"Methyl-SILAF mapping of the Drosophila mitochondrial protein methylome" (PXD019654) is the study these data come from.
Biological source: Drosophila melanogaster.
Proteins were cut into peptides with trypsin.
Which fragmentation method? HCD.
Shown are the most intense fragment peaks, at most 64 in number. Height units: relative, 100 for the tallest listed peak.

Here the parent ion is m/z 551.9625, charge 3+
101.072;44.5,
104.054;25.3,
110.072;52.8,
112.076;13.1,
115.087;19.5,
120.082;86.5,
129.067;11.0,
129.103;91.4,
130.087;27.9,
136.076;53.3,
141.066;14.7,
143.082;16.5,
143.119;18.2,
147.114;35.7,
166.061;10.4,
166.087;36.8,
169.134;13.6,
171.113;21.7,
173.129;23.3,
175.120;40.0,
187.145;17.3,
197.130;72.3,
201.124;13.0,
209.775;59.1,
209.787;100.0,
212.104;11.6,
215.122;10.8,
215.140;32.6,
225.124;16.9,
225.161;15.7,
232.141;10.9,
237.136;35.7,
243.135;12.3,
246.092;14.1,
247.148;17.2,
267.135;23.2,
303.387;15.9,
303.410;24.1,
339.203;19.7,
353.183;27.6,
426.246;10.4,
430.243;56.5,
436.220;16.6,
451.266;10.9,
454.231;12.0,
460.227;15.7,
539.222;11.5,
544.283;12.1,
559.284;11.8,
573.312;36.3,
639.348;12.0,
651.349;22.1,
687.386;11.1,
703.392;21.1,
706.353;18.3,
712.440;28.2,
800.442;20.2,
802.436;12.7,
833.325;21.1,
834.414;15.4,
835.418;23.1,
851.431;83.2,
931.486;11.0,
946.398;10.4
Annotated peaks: 147.114: y1; 639.348: y5; 851.431: y7; 544.283: y9++; 651.349: y11++; 225.124: b2; 353.183: b3; 454.231: b4; 129.103: y1-H2O; 130.087: y1-NH3; 166.087: y3-NH3++; 436.220: b4-H2O; 197.130: a2; 451.266: int TIVH; 101.072: Q immonium; 110.072: H immonium; 136.076: Y immonium
Ranking:
- (pyro)-QLQTIVHPDKYSNK, secure
Chemical formula: C74H116N20O23; Calculated mass: 1652.8522 Da; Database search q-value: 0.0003; From protein: Heat shock protein cognate 20 (Hsc20, A8JNT7); Location: 99-112